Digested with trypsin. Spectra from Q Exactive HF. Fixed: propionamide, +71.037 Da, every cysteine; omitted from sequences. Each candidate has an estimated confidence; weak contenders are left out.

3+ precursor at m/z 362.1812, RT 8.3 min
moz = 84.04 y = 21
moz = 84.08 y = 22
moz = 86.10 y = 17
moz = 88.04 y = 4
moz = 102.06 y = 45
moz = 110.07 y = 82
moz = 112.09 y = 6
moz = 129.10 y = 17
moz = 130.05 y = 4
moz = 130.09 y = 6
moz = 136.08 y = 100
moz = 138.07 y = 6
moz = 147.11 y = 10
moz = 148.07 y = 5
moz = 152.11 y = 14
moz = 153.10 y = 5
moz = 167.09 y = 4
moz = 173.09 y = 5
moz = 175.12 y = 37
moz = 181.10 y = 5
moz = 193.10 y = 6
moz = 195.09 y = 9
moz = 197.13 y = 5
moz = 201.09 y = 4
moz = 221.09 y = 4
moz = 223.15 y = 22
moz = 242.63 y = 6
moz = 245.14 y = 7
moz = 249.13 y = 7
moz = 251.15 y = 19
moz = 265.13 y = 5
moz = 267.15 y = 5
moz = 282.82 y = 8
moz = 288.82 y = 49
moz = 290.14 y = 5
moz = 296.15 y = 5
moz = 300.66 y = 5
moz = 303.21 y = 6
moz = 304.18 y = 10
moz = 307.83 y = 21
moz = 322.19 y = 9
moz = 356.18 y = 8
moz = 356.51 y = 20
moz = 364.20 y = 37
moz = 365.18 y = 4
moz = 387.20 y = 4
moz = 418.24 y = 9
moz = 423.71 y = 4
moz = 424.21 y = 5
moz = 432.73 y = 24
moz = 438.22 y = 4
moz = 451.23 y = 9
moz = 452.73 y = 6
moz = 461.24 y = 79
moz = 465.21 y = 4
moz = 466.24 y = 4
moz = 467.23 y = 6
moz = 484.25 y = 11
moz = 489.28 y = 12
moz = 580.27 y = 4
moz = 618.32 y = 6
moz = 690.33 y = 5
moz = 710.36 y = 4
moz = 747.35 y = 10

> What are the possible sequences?
- YGHSRPPDR - 0.99

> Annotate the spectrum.
136.08: Y immonium, 110.07: H immonium, 461.24: y8²⁺, 288.82: y7³⁺, 175.12: y1, 364.20: y6²⁺, 432.73: y7²⁺, 307.83: y8³⁺, 356.51: parent-NH3³⁺, 484.25: y4, 195.09: int GH, 356.18: parent-H2O³⁺, 467.23: y4-NH3, 452.73: y8-NH3²⁺, 193.10: a2, 112.09: R-NH3 immonium, 242.63: y4²⁺, 290.14: y2, 424.21: y7-NH3²⁺, 387.20: y3, 221.09: b2, 466.24: y4-H2O, 710.36: y6-NH3, 88.04: D immonium, 167.09: int GH-CO, 438.22: int GHSR